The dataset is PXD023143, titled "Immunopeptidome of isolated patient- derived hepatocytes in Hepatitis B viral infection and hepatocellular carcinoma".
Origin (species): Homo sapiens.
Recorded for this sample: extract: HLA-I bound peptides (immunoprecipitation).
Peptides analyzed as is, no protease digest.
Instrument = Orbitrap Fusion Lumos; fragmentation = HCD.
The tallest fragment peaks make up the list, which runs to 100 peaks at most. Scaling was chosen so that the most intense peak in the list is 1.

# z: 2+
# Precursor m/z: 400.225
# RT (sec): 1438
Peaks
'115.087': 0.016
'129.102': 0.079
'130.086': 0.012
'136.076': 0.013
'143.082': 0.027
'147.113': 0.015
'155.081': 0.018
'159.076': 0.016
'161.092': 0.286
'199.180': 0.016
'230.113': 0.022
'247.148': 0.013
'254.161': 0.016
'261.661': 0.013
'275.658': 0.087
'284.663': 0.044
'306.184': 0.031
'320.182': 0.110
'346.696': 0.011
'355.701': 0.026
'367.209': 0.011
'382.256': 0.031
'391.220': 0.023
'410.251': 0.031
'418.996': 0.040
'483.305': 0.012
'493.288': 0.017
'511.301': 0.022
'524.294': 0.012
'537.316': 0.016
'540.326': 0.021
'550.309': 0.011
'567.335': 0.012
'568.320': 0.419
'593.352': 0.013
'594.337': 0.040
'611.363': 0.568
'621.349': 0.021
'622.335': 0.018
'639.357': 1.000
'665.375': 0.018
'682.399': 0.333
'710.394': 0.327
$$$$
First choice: RPGVTGAAA
Certainty: 0.95
Could also be: none
Formula: C33H58N12O11; Monoisotopic mass: 798.4348 Da; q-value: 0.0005; Protein match: LIX1-like protein (LIX1L, Q8IVB5); Measured neutral mass: 798.435 Da
Interpreted peaks:
  161.092 y2 +AA
  254.161 b2 +RP
  410.251 b4 +GV
  511.301 b5 +T
  568.320 b6 +G
  284.663 b6^2
  639.357 b7 +A
  320.182 b7^2
  710.394 b8 +A
  355.701 b8^2
  143.082 y2-H2O
  493.288 b5-H2O
  247.148 b5-H2O^2
  550.309 b6-H2O
  275.658 b6-H2O^2
  621.349 b7-H2O
  622.335 b7-NH3
  346.696 b8-H2O^2
  382.256 a4
  483.305 a5
  540.326 a6
  611.363 a7
  682.399 a8
  391.220 precursor-H2O^2
  155.081 int PG
  159.076 int TG
  230.113 int TGA